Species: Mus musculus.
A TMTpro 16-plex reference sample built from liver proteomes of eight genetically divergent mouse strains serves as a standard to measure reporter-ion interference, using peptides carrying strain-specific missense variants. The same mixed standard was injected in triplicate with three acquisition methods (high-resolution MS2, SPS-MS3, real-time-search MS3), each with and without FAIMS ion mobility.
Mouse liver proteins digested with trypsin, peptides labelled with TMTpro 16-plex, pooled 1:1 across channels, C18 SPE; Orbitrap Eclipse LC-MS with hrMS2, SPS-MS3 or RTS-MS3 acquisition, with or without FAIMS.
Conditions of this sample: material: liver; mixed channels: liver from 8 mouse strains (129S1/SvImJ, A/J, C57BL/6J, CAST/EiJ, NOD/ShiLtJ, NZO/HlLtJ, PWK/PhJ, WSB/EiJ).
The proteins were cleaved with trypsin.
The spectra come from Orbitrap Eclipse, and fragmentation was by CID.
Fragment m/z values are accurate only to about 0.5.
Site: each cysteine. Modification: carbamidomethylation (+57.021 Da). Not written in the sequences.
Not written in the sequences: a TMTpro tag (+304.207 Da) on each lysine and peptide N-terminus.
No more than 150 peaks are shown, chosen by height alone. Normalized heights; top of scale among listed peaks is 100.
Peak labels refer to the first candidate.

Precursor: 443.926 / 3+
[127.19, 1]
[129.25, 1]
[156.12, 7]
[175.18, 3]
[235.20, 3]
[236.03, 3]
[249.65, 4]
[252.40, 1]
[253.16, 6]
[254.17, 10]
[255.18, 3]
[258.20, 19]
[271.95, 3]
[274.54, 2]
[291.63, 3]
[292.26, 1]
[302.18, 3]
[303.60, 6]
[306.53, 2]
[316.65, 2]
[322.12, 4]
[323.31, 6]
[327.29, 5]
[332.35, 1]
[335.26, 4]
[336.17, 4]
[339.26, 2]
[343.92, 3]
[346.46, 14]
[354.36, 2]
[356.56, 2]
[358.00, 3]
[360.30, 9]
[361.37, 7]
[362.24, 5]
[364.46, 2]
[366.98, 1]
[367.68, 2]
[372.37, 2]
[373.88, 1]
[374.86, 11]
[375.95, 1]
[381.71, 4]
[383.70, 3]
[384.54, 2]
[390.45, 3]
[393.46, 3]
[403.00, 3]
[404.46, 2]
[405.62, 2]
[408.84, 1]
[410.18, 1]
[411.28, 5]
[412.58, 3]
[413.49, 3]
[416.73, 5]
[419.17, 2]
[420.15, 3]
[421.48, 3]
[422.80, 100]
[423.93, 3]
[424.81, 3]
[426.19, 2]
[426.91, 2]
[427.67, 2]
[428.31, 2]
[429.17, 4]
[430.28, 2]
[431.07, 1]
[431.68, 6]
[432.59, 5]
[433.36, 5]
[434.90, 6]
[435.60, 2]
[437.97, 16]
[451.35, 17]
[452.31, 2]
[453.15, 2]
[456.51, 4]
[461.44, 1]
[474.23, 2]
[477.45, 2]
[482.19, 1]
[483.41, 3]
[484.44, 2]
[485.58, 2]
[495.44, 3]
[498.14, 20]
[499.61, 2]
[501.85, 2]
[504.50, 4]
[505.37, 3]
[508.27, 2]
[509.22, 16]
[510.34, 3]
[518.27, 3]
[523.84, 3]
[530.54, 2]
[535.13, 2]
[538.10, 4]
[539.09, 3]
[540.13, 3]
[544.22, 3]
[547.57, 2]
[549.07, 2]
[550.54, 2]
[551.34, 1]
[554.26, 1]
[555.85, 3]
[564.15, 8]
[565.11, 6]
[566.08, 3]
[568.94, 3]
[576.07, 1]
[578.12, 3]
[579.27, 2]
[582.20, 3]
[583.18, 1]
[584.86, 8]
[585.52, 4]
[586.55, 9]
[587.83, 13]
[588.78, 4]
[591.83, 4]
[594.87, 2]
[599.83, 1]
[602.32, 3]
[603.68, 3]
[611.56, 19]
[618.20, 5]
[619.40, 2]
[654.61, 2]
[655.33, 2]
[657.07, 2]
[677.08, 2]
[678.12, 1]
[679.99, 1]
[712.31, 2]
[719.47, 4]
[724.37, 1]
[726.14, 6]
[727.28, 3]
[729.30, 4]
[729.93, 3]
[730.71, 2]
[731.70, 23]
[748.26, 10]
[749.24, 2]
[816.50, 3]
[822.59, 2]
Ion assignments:
175.18 y1 +R
498.14 y4 +HSV
611.56 y5 +L
509.22 b2 +GM(ox)
719.47 b4 +PL
360.30 b4²⁺
437.97 precursor-H2O³⁺
510.34 b2 13C
Candidate: GM(ox)PLLHSVR
Reliability: high
Modifications: oxidation on M2
Chemical formula: C52[13C]7H101N15[15N]2O15S
Intensity explained: 13%
Cleavages seen: 4 of 8
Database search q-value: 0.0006
Protein: Long-chain fatty acid transport protein 5 (Slc27a5, Q4LDG0)
Position in protein: 209-217
Measured neutral mass: 1328.756 Da
Stretches of unproven order: G1-M2, P3-L4, H6-V8